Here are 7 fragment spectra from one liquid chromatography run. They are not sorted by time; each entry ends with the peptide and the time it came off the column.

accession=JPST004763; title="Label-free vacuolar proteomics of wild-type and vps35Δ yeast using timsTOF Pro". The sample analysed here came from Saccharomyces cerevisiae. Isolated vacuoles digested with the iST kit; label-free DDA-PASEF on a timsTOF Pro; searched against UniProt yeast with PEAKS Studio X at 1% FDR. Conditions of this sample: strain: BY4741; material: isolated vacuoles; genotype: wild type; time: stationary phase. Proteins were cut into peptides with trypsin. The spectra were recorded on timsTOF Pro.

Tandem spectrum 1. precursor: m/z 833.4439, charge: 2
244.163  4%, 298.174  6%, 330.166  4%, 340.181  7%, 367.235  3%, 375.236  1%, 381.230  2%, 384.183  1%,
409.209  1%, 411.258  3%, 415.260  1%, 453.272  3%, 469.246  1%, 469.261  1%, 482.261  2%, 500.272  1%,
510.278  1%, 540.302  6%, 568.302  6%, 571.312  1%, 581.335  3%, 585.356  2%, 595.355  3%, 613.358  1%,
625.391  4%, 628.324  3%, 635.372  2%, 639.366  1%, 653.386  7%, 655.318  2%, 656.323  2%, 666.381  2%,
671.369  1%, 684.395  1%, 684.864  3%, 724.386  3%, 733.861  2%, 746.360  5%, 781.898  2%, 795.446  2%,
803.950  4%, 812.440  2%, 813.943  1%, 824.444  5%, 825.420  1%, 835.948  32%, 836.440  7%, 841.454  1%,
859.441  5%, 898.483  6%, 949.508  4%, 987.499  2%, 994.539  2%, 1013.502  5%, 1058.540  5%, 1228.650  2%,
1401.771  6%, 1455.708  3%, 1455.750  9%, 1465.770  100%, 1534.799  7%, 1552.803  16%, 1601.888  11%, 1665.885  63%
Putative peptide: ISPIELDGIM[+15.9949]LSHPK 0.99
Interpreted peaks:
244.163  4% y2, 298.174  6% b3, 330.166  4% ?, 340.181  7% ?, 367.235  3% ?, 375.236  1% ?, 381.230  2% y3, 384.183  1% ?,
409.209  1% ?, 411.258  3% b4, 415.260  1% ?, 453.272  3% int PIEL, 469.246  1% ?, 469.261  1% ?, 482.261  2% ?, 500.272  1% ?,
510.278  1% ?, 540.302  6% b5, 568.302  6% ?, 571.312  1% ?, 581.335  3% y5, 585.356  2% ?, 595.355  3% ?, 613.358  1% ?,
625.391  4% a6, 628.324  3% y11(2+), 635.372  2% b6-18, 639.366  1% ?, 653.386  7% b6, 655.318  2% ?, 656.323  2% ?, 666.381  2% ?,
671.369  1% ?, 684.395  1% ?, 684.864  3% y12(2+), 724.386  3% y13-18(2+), 733.861  2% ?, 746.360  5% ?, 781.898  2% ?, 795.446  2% ?,
803.950  4% ?, 812.440  2% ?, 813.943  1% ?, 824.444  5% prec-18(2+), 825.420  1% b8, 835.948  32% ?, 836.440  7% ?, 841.454  1% y7,
859.441  5% ?, 898.483  6% y8, 949.508  4% y9-64, 987.499  2% ?, 994.539  2% ?, 1013.502  5% y9, 1058.540  5% ?, 1228.650  2% ?,
1401.771  6% y13-64, 1455.708  3% ?, 1455.750  9% ?, 1465.770  100% y13, 1534.799  7% y14-18, 1552.803  16% y14, 1601.888  11% ?, 1665.885  63% prec
tR = 18.5 min

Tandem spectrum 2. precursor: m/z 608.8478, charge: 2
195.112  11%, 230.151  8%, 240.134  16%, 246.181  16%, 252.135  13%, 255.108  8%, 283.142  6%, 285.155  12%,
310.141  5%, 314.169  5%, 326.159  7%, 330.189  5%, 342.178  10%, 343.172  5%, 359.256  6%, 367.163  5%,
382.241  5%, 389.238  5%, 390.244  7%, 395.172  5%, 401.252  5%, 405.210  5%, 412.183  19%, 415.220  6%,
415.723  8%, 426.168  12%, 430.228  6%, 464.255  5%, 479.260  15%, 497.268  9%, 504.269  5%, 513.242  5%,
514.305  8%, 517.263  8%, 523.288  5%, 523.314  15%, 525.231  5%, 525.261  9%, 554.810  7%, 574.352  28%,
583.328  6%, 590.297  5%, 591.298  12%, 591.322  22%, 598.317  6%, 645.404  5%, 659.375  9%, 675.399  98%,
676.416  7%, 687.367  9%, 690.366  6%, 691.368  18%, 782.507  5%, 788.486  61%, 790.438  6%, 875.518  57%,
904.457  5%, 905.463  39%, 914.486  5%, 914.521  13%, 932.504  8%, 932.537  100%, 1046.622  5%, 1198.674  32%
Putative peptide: GNLGSLTSQLVK 0.99
Interpreted peaks:
195.112  11% ?, 230.151  8% ?, 240.134  16% ?, 246.181  16% y2, 252.135  13% ?, 255.108  8% ?, 283.142  6% ?, 285.155  12% b3,
310.141  5% ?, 314.169  5% ?, 326.159  7% ?, 330.189  5% ?, 342.178  10% b4, 343.172  5% ?, 359.256  6% ?, 367.163  5% ?,
382.241  5% ?, 389.238  5% ?, 390.244  7% ?, 395.172  5% ?, 401.252  5% ?, 405.210  5% ?, 412.183  19% b5-17, 415.220  6% ?,
415.723  8% ?, 426.168  12% ?, 430.228  6% int LTSQ, 464.255  5% ?, 479.260  15% ?, 497.268  9% ?, 504.269  5% ?, 513.242  5% ?,
514.305  8% y10-18(2+), 517.263  8% ?, 523.288  5% ?, 523.314  15% y10(2+), 525.231  5% ?, 525.261  9% b6-17, 554.810  7% ?, 574.352  28% y5,
583.328  6% ?, 590.297  5% ?, 591.298  12% ?, 591.322  22% ?, 598.317  6% ?, 645.404  5% ?, 659.375  9% ?, 675.399  98% y6,
676.416  7% ?, 687.367  9% ?, 690.366  6% ?, 691.368  18% ?, 782.507  5% ?, 788.486  61% y7, 790.438  6% ?, 875.518  57% y8,
904.457  5% ?, 905.463  39% ?, 914.486  5% ?, 914.521  13% y9-18, 932.504  8% ?, 932.537  100% y9, 1046.622  5% ?, 1198.674  32% ?
tR = 17.2 min

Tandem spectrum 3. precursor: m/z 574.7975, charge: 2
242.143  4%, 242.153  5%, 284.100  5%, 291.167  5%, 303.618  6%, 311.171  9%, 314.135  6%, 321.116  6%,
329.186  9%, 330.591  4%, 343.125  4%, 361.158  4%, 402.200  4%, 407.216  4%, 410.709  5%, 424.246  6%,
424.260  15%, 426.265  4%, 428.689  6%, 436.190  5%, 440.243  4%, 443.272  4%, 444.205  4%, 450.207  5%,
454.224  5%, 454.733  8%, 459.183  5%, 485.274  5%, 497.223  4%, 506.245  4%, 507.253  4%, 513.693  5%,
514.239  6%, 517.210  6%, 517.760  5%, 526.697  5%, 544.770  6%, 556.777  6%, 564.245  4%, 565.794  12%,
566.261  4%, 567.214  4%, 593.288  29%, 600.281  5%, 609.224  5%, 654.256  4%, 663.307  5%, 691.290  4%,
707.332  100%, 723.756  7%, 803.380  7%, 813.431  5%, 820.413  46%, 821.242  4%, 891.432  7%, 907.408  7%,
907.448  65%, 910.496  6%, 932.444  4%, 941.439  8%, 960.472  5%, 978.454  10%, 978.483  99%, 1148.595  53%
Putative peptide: AVASINSTNGSK 0.99
Interpreted peaks:
242.143  4% ?, 242.153  5% b3, 284.100  5% ?, 291.167  5% y3, 303.618  6% ?, 311.171  9% b4-18, 314.135  6% ?, 321.116  6% ?,
329.186  9% b4, 330.591  4% ?, 343.125  4% ?, 361.158  4% ?, 402.200  4% y8-17(2+), 407.216  4% ?, 410.709  5% y8(2+), 424.246  6% ?,
424.260  15% b5-18, 426.265  4% ?, 428.689  6% ?, 436.190  5% ?, 440.243  4% ?, 443.272  4% ?, 444.205  4% ?, 450.207  5% ?,
454.224  5% y9(2+), 454.733  8% ?, 459.183  5% ?, 485.274  5% ?, 497.223  4% ?, 506.245  4% ?, 507.253  4% ?, 513.693  5% ?,
514.239  6% ?, 517.210  6% ?, 517.760  5% ?, 526.697  5% ?, 544.770  6% ?, 556.777  6% ?, 564.245  4% ?, 565.794  12% prec-18(2+),
566.261  4% ?, 567.214  4% ?, 593.288  29% y6, 600.281  5% ?, 609.224  5% ?, 654.256  4% ?, 663.307  5% ?, 691.290  4% ?,
707.332  100% y7, 723.756  7% ?, 803.380  7% y8-17, 813.431  5% ?, 820.413  46% y8, 821.242  4% ?, 891.432  7% ?, 907.408  7% ?,
907.448  65% y9, 910.496  6% ?, 932.444  4% ?, 941.439  8% ?, 960.472  5% y10-18, 978.454  10% ?, 978.483  99% y10, 1148.595  53% prec
tR = 7.4 min

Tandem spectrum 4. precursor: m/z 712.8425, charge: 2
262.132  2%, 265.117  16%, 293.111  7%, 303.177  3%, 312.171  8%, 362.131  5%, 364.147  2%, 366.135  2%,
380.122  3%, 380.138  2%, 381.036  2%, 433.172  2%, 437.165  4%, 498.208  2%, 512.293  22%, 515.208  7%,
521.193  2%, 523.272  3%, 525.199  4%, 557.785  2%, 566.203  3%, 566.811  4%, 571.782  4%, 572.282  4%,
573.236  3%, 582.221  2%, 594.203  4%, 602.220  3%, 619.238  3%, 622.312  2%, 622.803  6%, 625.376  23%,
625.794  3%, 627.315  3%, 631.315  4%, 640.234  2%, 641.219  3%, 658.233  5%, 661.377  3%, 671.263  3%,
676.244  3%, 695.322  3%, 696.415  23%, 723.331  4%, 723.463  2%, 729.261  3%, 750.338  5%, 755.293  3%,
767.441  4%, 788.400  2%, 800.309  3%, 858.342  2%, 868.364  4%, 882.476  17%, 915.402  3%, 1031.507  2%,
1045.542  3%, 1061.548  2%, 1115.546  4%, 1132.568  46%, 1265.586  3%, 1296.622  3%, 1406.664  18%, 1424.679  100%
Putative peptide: YESYDAALSLHR 0.99
Interpreted peaks:
262.132  2% ?, 265.117  16% a2, 293.111  7% b2, 303.177  3% ?, 312.171  8% ?, 362.131  5% b3-18, 364.147  2% ?, 366.135  2% ?,
380.122  3% ?, 380.138  2% ?, 381.036  2% ?, 433.172  2% ?, 437.165  4% int SYDA, 498.208  2% ?, 512.293  22% y4, 515.208  7% ?,
521.193  2% ?, 523.272  3% y9(2+), 525.199  4% b4-18, 557.785  2% y10-18(2+), 566.203  3% ?, 566.811  4% ?, 571.782  4% ?, 572.282  4% ?,
573.236  3% ?, 582.221  2% ?, 594.203  4% ?, 602.220  3% ?, 619.238  3% ?, 622.312  2% y11-18(2+), 622.803  6% y11-17(2+), 625.376  23% y5,
625.794  3% b11(2+), 627.315  3% ?, 631.315  4% y11(2+), 640.234  2% b5-18, 641.219  3% ?, 658.233  5% b5, 661.377  3% ?, 671.263  3% ?,
676.244  3% ?, 695.322  3% ?, 696.415  23% y6, 723.331  4% ?, 723.463  2% ?, 729.261  3% b6, 750.338  5% ?, 755.293  3% ?,
767.441  4% y7, 788.400  2% ?, 800.309  3% b7, 858.342  2% ?, 868.364  4% ?, 882.476  17% y8, 915.402  3% ?, 1031.507  2% ?,
1045.542  3% y9, 1061.548  2% ?, 1115.546  4% y10-17, 1132.568  46% y10, 1265.586  3% ?, 1296.622  3% ?, 1406.664  18% ?, 1424.679  100% prec
tR = 13.6 min

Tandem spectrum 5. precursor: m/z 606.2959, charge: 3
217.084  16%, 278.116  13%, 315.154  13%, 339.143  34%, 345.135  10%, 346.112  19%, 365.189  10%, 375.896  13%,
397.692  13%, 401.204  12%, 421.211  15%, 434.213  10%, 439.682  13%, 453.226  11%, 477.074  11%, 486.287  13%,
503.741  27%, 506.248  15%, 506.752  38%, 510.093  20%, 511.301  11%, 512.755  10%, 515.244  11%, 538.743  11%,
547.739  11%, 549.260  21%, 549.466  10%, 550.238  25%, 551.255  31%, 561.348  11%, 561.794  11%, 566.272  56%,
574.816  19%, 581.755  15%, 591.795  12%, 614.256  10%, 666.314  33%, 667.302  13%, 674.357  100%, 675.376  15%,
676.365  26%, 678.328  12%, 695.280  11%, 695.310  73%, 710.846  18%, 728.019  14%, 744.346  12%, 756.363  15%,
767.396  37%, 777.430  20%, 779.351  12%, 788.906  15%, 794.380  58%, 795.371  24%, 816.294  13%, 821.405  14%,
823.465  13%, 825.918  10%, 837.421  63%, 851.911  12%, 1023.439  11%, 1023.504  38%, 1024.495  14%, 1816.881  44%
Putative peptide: HNSLNEVWYYNHLK 0.99
Interpreted peaks:
217.084  16% ?, 278.116  13% ?, 315.154  13% ?, 339.143  34% b3, 345.135  10% ?, 346.112  19% ?, 365.189  10% ?, 375.896  13% ?,
397.692  13% b7(2+), 401.204  12% ?, 421.211  15% ?, 434.213  10% b4-18, 439.682  13% ?, 453.226  11% ?, 477.074  11% ?, 486.287  13% ?,
503.741  27% y7-17(2+), 506.248  15% ?, 506.752  38% ?, 510.093  20% ?, 511.301  11% y4, 512.755  10% ?, 515.244  11% ?, 538.743  11% ?,
547.739  11% ?, 549.260  21% ?, 549.466  10% ?, 550.238  25% ?, 551.255  31% ?, 561.348  11% ?, 561.794  11% y8(2+), 566.272  56% b5,
574.816  19% ?, 581.755  15% ?, 591.795  12% ?, 614.256  10% ?, 666.314  33% ?, 667.302  13% ?, 674.357  100% y5, 675.376  15% ?,
676.365  26% ?, 678.328  12% ?, 695.280  11% ?, 695.310  73% b6, 710.846  18% ?, 728.019  14% ?, 744.346  12% ?, 756.363  15% ?,
767.396  37% ?, 777.430  20% ?, 779.351  12% b12(2+), 788.906  15% ?, 794.380  58% b7, 795.371  24% ?, 816.294  13% ?, 821.405  14% ?,
823.465  13% ?, 825.918  10% ?, 837.421  63% y6, 851.911  12% ?, 1023.439  11% ?, 1023.504  38% y7, 1024.495  14% ?, 1816.881  44% prec
tR = 15.2 min

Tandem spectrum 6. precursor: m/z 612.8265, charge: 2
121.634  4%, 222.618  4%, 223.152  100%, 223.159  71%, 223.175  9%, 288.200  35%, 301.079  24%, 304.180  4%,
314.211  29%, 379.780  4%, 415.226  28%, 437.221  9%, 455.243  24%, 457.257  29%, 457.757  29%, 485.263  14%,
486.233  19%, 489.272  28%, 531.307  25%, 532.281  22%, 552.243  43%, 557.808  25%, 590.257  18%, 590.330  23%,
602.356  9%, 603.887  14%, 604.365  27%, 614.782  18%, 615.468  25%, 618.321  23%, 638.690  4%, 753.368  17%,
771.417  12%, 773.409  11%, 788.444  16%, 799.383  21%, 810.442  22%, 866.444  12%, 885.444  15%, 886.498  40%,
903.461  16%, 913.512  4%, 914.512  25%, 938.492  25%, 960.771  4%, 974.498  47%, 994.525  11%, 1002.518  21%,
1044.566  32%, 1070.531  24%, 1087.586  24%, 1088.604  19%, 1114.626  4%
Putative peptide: HLADWLGTVGR 0.99
Interpreted peaks:
121.634  4% ?, 222.618  4% ?, 223.152  100% ?, 223.159  71% a2, 223.175  9% ?, 288.200  35% ?, 301.079  24% ?, 304.180  4% b3-18,
314.211  29% ?, 379.780  4% ?, 415.226  28% y4-17, 437.221  9% b4, 455.243  24% ?, 457.257  29% ?, 457.757  29% ?, 485.263  14% ?,
486.233  19% int LADW, 489.272  28% y5, 531.307  25% ?, 532.281  22% ?, 552.243  43% ?, 557.808  25% ?, 590.257  18% ?, 590.330  23% ?,
602.356  9% y6, 603.887  14% ?, 604.365  27% ?, 614.782  18% ?, 615.468  25% ?, 618.321  23% ?, 638.690  4% ?, 753.368  17% ?,
771.417  12% y7-17, 773.409  11% ?, 788.444  16% y7, 799.383  21% ?, 810.442  22% ?, 866.444  12% ?, 885.444  15% y8-18, 886.498  40% ?,
903.461  16% y8, 913.512  4% ?, 914.512  25% ?, 938.492  25% ?, 960.771  4% ?, 974.498  47% y9, 994.525  11% ?, 1002.518  21% ?,
1044.566  32% ?, 1070.531  24% ?, 1087.586  24% y10, 1088.604  19% ?, 1114.626  4% ?
tR = 17.7 min

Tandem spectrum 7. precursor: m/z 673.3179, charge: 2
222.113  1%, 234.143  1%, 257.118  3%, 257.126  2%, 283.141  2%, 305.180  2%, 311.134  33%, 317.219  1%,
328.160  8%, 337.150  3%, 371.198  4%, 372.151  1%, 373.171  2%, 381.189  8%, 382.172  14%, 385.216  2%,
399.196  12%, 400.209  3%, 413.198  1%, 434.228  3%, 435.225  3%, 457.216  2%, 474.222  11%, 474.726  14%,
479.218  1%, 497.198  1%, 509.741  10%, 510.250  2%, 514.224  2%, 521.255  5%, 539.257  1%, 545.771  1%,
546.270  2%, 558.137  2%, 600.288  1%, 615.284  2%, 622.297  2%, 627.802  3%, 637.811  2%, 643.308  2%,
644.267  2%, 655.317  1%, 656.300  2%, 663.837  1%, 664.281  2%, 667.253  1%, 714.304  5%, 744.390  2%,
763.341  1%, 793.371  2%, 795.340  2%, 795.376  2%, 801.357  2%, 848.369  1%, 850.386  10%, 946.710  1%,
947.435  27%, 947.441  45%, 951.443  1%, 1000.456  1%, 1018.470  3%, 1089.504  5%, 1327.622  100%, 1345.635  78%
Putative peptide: QQAAPGGNTSEASK 0.99
Interpreted peaks:
222.113  1% ?, 234.143  1% y2, 257.118  3% ?, 257.126  2% b2, 283.141  2% int APGG, 305.180  2% y3, 311.134  33% b3-17, 317.219  1% ?,
328.160  8% b3, 337.150  3% ?, 371.198  4% ?, 372.151  1% ?, 373.171  2% ?, 381.189  8% b4-18, 382.172  14% b4-17, 385.216  2% ?,
399.196  12% b4, 400.209  3% ?, 413.198  1% ?, 434.228  3% y4, 435.225  3% ?, 457.216  2% ?, 474.222  11% y10(2+), 474.726  14% ?,
479.218  1% b5-17, 497.198  1% ?, 509.741  10% y11(2+), 510.250  2% ?, 514.224  2% int PGGNTS, 521.255  5% y5, 539.257  1% ?, 545.771  1% ?,
546.270  2% ?, 558.137  2% ?, 600.288  1% y13-18(2+), 615.284  2% ?, 622.297  2% y6, 627.802  3% ?, 637.811  2% ?, 643.308  2% ?,
644.267  2% ?, 655.317  1% ?, 656.300  2% ?, 663.837  1% ?, 664.281  2% ?, 667.253  1% ?, 714.304  5% ?, 744.390  2% ?,
763.341  1% ?, 793.371  2% y8, 795.340  2% ?, 795.376  2% ?, 801.357  2% ?, 848.369  1% ?, 850.386  10% y9, 946.710  1% ?,
947.435  27% ?, 947.441  45% y10, 951.443  1% ?, 1000.456  1% y11-18, 1018.470  3% y11, 1089.504  5% y12, 1327.622  100% ?, 1345.635  78% prec
tR = 1.5 min